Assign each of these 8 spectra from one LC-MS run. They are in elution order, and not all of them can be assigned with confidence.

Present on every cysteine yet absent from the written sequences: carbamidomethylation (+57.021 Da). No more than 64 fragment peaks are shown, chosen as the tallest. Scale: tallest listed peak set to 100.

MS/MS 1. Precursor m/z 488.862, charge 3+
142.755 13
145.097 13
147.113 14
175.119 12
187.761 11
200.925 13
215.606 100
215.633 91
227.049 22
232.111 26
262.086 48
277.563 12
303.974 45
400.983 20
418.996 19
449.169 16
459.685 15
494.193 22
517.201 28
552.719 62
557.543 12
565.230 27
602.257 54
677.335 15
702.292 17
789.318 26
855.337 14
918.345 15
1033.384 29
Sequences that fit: no confident match

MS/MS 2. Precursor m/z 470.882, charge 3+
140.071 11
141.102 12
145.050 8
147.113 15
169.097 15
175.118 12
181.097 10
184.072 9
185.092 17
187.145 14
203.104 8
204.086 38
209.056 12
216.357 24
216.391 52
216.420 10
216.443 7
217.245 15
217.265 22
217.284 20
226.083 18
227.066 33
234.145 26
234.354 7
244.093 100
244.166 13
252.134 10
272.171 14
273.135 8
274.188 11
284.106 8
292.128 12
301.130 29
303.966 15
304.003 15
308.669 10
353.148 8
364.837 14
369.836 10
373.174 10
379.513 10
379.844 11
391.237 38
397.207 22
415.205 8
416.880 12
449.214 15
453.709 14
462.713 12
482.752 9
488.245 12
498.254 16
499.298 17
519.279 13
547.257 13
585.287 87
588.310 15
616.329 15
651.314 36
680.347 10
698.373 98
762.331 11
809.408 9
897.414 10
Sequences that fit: unidentified

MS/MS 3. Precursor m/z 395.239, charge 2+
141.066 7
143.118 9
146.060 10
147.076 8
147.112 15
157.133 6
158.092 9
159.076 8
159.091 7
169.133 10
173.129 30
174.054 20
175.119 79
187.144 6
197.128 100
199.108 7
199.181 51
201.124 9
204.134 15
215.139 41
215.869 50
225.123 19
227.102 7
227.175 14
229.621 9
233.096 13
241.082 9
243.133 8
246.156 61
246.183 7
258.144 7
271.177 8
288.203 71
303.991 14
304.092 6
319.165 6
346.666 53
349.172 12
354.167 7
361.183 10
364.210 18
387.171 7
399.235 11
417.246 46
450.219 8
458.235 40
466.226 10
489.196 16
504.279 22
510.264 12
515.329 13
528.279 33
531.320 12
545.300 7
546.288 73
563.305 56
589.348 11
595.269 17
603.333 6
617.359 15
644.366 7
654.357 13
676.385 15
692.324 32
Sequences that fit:
1) IILTSDK [80%]
Annotation:
- y5, 563.305
- a2, 199.181
- y6, 676.385
- y1, 147.112
- b2, 227.175
- y3, 349.172
- y4, 450.219

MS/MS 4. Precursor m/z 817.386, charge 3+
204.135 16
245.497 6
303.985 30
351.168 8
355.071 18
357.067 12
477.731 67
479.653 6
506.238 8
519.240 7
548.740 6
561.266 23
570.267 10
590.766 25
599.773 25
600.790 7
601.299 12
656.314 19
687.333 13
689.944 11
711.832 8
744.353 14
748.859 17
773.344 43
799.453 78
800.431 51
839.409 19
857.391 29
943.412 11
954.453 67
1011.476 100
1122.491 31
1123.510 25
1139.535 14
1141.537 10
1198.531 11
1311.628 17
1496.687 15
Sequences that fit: no peptide assigned

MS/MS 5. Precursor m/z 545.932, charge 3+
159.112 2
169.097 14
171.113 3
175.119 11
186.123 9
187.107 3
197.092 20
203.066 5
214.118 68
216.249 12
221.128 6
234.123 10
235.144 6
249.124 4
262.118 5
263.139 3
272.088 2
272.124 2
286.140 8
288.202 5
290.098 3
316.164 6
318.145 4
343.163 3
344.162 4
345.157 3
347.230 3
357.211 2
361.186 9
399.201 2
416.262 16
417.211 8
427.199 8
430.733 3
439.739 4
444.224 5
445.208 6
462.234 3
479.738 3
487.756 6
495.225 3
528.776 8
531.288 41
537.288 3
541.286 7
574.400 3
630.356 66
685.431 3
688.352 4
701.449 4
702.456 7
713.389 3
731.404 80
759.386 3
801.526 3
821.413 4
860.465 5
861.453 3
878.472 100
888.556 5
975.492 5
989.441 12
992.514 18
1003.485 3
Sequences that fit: none found
A peptide near this m/z would explain some peaks: VNFTVDQIR (2+, m/z 546.30): y1 175.119, b2 214.118, y2 288.202, b3 361.186, y3 416.262, b4 462.234, y4 531.288, y5 630.356, y6 731.404, y7 878.472, y8 992.514

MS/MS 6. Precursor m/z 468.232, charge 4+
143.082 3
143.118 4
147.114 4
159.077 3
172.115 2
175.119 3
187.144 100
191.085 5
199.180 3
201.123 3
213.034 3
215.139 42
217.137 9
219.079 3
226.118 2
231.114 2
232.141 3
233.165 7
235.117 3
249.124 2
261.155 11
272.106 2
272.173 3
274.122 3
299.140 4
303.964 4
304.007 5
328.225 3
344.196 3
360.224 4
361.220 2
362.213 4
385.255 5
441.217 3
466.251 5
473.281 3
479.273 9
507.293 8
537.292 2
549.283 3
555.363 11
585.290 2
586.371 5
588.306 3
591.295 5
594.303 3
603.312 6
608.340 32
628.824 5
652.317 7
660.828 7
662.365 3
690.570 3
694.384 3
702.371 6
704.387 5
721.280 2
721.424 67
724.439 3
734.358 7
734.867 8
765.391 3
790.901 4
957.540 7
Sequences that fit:
1) ASMLFDTM(+15.99)PHHLALNR [90%]
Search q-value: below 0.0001
Taxon: Bos taurus
Annotation:
- y8^2, 479.273
- y11-NH3^2, 652.317
- y11^2, 660.828
- y8, 957.540
- y12^2, 734.358
- y10^2, 603.312
- y5, 586.371
- y6^2, 362.213
- y13^2, 790.901
- y1, 175.119
- y10-H2O^2, 594.303
- b2, 159.077
- y4, 473.281
- b3-H2O, 272.106
Probable second peptide in the scan: TLITFVNK (2+, m/z 468.28): y1 147.114, b2 215.139, y2 261.155, b3 328.225, y3 360.224, y4 507.293, y5 608.340, y6 721.424

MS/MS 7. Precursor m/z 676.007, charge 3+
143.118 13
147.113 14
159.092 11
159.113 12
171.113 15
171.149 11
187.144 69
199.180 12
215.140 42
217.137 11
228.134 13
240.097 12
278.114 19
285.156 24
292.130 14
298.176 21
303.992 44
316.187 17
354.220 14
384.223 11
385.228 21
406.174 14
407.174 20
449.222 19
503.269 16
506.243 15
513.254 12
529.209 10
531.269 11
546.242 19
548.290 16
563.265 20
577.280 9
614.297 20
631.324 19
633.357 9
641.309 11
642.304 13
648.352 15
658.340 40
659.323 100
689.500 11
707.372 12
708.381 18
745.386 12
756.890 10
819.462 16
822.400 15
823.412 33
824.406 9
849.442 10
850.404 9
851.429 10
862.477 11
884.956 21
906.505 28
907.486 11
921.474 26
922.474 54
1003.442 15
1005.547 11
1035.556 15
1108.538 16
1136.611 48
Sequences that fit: no reliable match

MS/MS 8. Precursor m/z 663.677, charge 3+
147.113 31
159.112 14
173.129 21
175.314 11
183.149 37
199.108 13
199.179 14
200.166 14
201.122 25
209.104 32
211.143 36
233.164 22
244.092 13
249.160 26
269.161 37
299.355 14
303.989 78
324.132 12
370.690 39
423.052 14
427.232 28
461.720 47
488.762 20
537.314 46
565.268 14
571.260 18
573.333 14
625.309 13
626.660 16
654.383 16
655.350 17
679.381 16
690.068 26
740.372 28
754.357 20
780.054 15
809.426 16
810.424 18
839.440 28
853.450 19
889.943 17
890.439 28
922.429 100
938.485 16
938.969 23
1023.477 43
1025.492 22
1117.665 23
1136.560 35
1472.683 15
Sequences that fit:
1) LPTFGSHILTPAEMEAFK [99%]
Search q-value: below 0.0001
Taxon: Bos taurus
Annotation:
- y8, 922.429
- y8^2, 461.720
- y9, 1023.477
- b7^2, 370.690
- a2, 183.149
- b2, 211.143
- y10, 1136.560
- y1, 147.113
- y16^2 iso1, 890.439
- b8^2, 427.232
- b7, 740.372
- y6, 754.357
- b8, 853.450
- y16^2, 889.943
- y17^2, 938.485
- y5, 625.309
- internal PT, 199.108

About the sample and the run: The origin of the sample is Bos taurus. Tissue homogenised with beads, protein extracted and digested with the PreOmics iST kit; peptides in 3% acetonitrile/0.1% formic acid analysed by label-free nanoLC-MS/MS on an M-Class UPLC coupled to a Q Exactive HF-X; MaxQuant/Andromeda search. Recorded for this sample: material: hypothalamic arcuate nucleus. The digestion used trypsin. Fragmentation by HCD.